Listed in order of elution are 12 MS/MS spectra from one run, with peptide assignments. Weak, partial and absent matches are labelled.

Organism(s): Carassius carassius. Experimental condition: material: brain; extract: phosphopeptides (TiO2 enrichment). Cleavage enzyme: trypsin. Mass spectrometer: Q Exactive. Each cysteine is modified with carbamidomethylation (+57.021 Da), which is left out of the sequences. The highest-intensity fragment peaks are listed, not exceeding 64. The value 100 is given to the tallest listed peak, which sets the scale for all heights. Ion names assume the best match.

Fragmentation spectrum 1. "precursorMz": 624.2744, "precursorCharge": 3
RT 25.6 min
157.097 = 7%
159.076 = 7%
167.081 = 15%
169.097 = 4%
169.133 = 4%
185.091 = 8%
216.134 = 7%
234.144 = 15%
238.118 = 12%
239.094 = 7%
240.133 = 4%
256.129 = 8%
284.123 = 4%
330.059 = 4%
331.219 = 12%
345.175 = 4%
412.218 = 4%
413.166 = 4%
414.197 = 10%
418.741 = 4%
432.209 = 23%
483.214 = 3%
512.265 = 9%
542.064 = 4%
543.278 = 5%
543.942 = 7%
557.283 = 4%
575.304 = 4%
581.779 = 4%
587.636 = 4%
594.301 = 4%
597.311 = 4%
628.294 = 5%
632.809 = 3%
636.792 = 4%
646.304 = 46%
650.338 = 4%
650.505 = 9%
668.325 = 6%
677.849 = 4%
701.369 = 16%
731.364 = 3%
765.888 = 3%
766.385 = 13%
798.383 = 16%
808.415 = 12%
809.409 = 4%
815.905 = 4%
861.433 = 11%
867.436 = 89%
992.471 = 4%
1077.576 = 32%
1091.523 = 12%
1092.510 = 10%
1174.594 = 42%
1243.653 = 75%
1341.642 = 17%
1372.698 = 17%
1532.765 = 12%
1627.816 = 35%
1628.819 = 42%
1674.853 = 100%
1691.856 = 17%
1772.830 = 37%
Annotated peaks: y2 (331.22) | y6 (701.37) | y8++ (483.21) | b4 (432.21) | y8-H3PO4 (867.44) | y10-H3PO4 (1077.58) | y12-H3PO4 (1341.64) | b4-H2O (414.20) | b5-H2O++ (256.13) | b8-H3PO4 (808.42) | int. SKE (345.18)
Rank 1: SSKEPS[Phospho]PIPS[Phospho]PSADRR
Match confidence: 80%
Could also be: S[Phospho]SKEPSPIPS[Phospho]PSADRR (prob. 5%)

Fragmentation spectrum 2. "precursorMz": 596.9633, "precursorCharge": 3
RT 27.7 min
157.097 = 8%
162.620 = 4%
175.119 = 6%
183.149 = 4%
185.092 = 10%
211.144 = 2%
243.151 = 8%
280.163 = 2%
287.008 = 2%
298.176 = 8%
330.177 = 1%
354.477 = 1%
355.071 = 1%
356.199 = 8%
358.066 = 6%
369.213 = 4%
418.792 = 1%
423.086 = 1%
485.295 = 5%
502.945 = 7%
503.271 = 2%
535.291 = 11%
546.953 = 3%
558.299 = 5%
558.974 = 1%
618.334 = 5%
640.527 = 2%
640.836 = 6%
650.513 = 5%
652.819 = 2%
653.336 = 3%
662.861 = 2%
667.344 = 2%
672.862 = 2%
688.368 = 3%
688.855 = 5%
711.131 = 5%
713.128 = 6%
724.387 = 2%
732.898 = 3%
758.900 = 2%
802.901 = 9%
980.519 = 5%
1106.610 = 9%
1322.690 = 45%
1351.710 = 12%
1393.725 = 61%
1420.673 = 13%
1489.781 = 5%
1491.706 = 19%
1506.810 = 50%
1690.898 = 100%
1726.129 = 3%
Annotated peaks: y1 (175.12) | y4 (485.30) | y4++ (243.15) | y6++ (356.20) | y12 (1420.67) | y13 (1491.71) | y14++ (802.90) | b2 (185.09) | b3 (298.18) | b4 (369.21) | y10-H3PO4 (1106.61) | y11-H3PO4++ (618.33) | y12-H3PO4 (1322.69) | y13-H3PO4 (1393.73) | y14-H3PO4 (1506.81) | b3-H2O (280.16) | b10-H3PO4 (980.52) | b15-H3PO4++ (758.90) | a2 (157.10) | int. PL-CO (183.15) | int. PL (211.14)
Rank 1: SPLASEGRLS[Phospho]PEPGRR
Match confidence: 99%
Could also be: -
Modifications: phosphorylation on S10; Chemical formula: C71H122N25O27P; Cleavages seen: 6 of 15; Order taken from the database: S1-P2, S5-S10, P11-E12, P13-R15

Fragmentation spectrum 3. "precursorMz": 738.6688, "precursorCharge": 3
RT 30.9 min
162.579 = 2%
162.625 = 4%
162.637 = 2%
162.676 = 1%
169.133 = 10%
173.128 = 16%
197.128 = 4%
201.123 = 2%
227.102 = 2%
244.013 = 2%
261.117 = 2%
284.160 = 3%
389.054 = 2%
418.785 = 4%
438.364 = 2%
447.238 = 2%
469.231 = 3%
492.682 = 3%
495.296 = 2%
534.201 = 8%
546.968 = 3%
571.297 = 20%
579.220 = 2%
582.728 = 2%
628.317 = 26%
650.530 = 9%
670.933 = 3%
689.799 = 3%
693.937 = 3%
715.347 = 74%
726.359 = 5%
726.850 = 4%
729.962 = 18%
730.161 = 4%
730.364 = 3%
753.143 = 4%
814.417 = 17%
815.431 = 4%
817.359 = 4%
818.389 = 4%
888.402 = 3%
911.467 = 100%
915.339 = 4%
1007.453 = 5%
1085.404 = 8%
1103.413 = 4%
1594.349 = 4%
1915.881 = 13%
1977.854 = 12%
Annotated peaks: y5 (571.30) | y6 (628.32) | y7 (715.35) | y8 (814.42) | y9 (911.47) | y15++ (726.36) | y17++ (818.39) | y20++ (1007.45) | b2 (201.12) | b5 (579.22) | y9-H2O++ (447.24) | y20-H3PO4 (1915.88) | a2 (173.13) | int. PV-CO (169.13) | int. PV (197.13) | int. PVS (284.16)
Rank 1: SLPNS[Phospho]PSHSGASTPVSGPGQNR
Match confidence: 90%
Could also be: -
Modifications: phosphorylation on S5; Chemical formula: C87H141N30O36P; Cleavages seen: 8 of 21; Order taken from the database: S1-L2, P3-S5, P6-S7, H8-T13, P18-R22

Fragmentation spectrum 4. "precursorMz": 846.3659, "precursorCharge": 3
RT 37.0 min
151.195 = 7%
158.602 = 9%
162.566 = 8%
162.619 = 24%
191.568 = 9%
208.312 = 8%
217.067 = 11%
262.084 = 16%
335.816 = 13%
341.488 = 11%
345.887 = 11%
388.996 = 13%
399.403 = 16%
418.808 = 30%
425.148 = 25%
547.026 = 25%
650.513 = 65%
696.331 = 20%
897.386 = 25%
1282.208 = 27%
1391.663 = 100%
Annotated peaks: y12 (1391.66) | y12++ (696.33) | b2 (262.08) | b3 (425.15)
Rank 1: M[Oxidation]NYTAEQEYPDLSQHNNHMAK
Match confidence: 60%
Could also be: -

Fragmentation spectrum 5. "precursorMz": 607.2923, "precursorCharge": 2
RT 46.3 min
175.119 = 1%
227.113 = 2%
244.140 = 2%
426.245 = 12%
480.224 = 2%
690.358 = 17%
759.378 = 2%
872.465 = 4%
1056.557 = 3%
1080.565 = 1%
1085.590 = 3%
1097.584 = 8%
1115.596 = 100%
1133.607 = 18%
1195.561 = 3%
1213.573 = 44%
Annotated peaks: y1 (175.12) | y4 (480.22) | y6 (690.36) | b2 (244.14) | y7-H3PO4 (759.38) | y8-H3PO4 (872.47) | b2-NH3 (227.11) | b4-H3PO4 (426.25) | precursor (1213.57)
Rank 1: SRLS[Phospho]PLSMSR
Match confidence: 99%
Could also be: -
Modifications: phosphorylation on S4; Chemical formula: C46H85N16O18PS; Cleavages seen: 4 of 9; Order taken from the database: S1-R2, L3-S4, P5-L6, S7-S9

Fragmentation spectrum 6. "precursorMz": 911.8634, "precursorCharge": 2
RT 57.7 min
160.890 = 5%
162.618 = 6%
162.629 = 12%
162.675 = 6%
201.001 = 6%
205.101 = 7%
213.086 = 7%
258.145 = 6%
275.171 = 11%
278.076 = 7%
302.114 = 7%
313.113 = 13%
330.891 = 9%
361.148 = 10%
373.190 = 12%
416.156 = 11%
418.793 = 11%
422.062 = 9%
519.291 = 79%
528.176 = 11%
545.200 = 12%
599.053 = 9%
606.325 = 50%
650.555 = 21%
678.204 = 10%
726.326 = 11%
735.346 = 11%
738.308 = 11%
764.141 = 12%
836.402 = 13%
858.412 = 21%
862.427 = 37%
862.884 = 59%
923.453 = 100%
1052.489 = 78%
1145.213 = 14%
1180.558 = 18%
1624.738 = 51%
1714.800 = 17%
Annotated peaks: y2 (275.17) | y4 (519.29) | y5 (606.33) | y7 (836.40) | y8 (923.45) | y9 (1052.49) | y10 (1180.56) | y2-NH3 (258.15) | b3-H3PO4 (302.11) | b4-H3PO4 (416.16) | b5-H3PO4 (545.20) | a2 (205.10) | precursor-H3PO4++ (862.88) | int. PFQ (373.19)
Rank 1: TMS[Phospho]NEQESTESPFQK
Match confidence: 55%
Could also be: T[Phospho]MSNEQESTESPFQK (prob. 45%)

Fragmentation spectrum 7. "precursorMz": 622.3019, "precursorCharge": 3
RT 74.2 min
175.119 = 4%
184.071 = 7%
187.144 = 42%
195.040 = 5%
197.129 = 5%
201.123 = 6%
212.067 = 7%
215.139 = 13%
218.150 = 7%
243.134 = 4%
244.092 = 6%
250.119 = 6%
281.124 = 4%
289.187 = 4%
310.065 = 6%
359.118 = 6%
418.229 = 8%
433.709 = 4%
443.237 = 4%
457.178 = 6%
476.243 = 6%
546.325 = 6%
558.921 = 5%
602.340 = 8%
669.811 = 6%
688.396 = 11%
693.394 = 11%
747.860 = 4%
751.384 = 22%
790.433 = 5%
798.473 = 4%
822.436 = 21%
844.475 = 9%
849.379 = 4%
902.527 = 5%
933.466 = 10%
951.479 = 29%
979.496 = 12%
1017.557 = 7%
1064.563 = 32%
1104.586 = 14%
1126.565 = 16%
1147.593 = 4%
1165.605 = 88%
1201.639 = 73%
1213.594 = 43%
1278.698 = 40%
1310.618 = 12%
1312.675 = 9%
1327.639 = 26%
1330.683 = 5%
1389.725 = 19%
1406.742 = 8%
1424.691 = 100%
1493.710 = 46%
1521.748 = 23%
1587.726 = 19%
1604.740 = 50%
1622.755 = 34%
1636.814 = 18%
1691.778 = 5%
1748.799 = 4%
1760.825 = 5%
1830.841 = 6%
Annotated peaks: y2 (218.15) | y3 (289.19) | y4 (418.23) | y5 (546.33) | y6 (693.39) | y7 (822.44) | y8 (951.48) | y8++ (476.24) | y9 (1064.56) | y10 (1165.61) | y11 (1278.70) | y12 (1406.74) | y14 (1636.81) | y2-NH3 (201.12) | y8-H2O (933.47) | y10-H2O (1147.59) | y12-NH3 (1389.73) | b2-NH3 (212.07) | int. DDQ (359.12)
Rank 1: NNDDQITLEEFKEAAK
Match confidence: 99%
Could also be: -
Modifications: none; Chemical formula: C79H125N21O31; Cleavages seen: 12 of 15; Order taken from the database: A15-K16

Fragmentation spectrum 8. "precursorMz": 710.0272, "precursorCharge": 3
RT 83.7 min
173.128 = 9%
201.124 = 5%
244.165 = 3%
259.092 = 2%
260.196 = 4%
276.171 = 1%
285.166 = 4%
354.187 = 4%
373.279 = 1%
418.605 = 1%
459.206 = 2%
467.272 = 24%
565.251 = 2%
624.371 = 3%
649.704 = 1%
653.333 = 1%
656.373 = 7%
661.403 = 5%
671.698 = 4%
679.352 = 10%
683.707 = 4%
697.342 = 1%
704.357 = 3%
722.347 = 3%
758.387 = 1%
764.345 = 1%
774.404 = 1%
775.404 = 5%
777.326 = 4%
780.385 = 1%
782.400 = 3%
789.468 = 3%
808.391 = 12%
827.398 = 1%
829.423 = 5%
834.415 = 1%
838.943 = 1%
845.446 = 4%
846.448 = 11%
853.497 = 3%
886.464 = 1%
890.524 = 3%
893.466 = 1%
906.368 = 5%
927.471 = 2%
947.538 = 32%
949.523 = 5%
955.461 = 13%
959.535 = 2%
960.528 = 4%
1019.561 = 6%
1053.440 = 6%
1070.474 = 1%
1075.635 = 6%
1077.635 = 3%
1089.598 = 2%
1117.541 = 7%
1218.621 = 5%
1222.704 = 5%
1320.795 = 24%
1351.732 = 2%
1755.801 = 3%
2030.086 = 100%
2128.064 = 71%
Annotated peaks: y2 (260.20) | y3 (373.28) | y7 (789.47) | y8 (890.52) | y9 (947.54) | y10 (1075.64) | y11 (1222.70) | y12 (1351.73) | b2 (285.17) | b4 (565.25) | b6 (777.33) | b7 (906.37) | b8 (1053.44) | b13++ (764.35) | b15 (1755.80) | b3-H3PO4 (354.19) | b4-H3PO4 (467.27) | b6-H3PO4 (679.35) | b7-H3PO4 (808.39) | b8-H3PO4 (955.46) | b15-H3PO4++ (829.42) | precursor-NH3+++ (704.36) | precursor (2128.06)
Rank 1: RQS[Phospho]IPDEFKGTSTVELIK
Match confidence: 99%
Could also be: -
Modifications: phosphorylation on S3; Chemical formula: C90H151N24O33P; Cleavages seen: 11 of 17; Order taken from the database: R1-Q2, S3-I4, P5-D6, S12-T13, V14-E15, I17-K18

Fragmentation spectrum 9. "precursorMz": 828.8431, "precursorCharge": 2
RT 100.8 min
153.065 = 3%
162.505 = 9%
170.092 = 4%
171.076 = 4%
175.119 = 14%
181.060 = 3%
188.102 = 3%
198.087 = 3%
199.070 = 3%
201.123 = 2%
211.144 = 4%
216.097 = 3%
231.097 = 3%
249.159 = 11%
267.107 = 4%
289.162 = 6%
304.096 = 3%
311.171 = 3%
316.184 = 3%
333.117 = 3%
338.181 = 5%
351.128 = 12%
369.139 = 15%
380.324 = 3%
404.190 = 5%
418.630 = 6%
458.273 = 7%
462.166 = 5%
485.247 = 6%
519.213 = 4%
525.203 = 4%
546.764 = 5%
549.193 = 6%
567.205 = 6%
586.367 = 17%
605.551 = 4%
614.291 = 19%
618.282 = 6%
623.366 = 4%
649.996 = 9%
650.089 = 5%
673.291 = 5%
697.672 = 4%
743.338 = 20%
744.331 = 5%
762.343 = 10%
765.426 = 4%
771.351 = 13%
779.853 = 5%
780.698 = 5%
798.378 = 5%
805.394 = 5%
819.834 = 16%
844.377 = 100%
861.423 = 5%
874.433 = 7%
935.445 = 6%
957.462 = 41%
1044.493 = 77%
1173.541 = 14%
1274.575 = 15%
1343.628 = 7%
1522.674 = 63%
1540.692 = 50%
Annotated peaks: y1 (175.12) | y2 (338.18) | y3 (485.25) | y4 (614.29) | y5 (743.34) | y6 (844.38) | y7 (957.46) | y8 (1044.49) | y9 (1173.54) | y10 (1274.58) | b2 (216.10) | b2-H2O (198.09) | b2-NH3 (199.07) | a2 (188.10) | precursor-H3PO4++ (779.85) | precursor-H2O++ (819.83) | int. SI (201.12) | int. TE (231.10)
Rank 1: QSS[Phospho]TESITEEFYR
Match confidence: 95%
Could also be: -
Modifications: phosphorylation on S3; Chemical formula: C67H102N17O30P; Cleavages seen: 11 of 12; Order taken from the database: Q1-S2

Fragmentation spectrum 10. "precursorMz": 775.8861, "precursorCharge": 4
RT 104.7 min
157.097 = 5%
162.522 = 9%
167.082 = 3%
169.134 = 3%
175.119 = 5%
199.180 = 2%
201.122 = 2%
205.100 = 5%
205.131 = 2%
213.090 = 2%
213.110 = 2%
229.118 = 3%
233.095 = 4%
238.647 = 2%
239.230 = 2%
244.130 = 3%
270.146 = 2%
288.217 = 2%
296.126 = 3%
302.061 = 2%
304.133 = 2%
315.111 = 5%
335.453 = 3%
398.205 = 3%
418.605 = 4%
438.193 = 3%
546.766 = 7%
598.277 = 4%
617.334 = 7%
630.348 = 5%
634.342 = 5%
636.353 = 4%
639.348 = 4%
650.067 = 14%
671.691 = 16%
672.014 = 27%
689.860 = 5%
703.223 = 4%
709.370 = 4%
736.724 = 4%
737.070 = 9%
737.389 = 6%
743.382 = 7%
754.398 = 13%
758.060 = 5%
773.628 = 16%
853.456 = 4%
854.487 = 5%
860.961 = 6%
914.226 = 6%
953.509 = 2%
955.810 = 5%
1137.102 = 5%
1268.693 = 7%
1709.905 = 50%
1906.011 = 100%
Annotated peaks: y1 (175.12) | y5 (617.33) | y6 (754.40) | y7 (853.46) | y11++ (634.34) | y15 (1709.91) | y17 (1906.01) | y17++ (953.51) | b2 (233.10) | b3 (304.13) | y12-NH3++ (689.86) | a2 (205.10) | int. ATA (244.13) | int. PVSN (398.21) | int. PVSNLQ (639.35)
Rank 1: TMATAALAAS[Phospho]PEPVSNLQGPFLVHGEQKR
Match confidence: 70%
Could also be: TMAT[Phospho]AALAASPEPVSNLQGPFLVHGEQKR (prob. 15%)

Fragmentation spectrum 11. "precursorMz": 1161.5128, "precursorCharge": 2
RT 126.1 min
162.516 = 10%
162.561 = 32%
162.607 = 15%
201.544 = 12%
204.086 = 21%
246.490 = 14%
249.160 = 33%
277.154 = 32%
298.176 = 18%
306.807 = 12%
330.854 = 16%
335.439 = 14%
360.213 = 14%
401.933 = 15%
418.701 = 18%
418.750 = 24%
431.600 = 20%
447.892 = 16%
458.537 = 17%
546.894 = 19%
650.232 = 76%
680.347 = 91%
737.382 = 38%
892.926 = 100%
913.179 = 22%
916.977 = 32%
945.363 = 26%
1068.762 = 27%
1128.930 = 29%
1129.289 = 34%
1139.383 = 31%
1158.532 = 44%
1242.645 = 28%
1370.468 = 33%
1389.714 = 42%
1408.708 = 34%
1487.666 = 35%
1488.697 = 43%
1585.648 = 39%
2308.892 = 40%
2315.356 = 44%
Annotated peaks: y6 (680.35) | y10 (1158.53) | y13 (1585.65) | b2 (277.15) | b6 (737.38) | y13-H3PO4 (1487.67) | y16-H3PO4++ (892.93) | a2 (249.16) | int. PSL (298.18)
Rank 1: YIYPSLPYS[Phospho]PITS[Phospho]PHSSPR
Match confidence: 70%
Could also be: YIYPSLPY[Phospho]SPITS[Phospho]PHSSPR (prob. 15%)

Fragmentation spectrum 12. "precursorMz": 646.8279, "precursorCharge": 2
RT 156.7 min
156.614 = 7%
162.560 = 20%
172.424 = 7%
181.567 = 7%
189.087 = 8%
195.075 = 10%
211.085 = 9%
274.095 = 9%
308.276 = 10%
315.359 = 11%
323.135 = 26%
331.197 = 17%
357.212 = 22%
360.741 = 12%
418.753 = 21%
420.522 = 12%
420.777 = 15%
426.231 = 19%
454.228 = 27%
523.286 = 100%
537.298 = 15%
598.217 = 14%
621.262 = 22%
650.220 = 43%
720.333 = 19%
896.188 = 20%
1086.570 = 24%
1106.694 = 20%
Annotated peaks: y3 (357.21) | y5 (621.26) | y6 (720.33) | b2 (189.09) | y4-H3PO4 (426.23) | y5-H3PO4 (523.29) | y10-H2O (1086.57)
Rank 1: STGLLTVPS[Phospho]PQI
Match confidence: 90%
Could also be: -
Modifications: phosphorylation on S9; Chemical formula: C54H94N13O21P; Cleavages seen: 4 of 11; Order taken from the database: S1-T2, G3-T6, P8-S9, P10-I12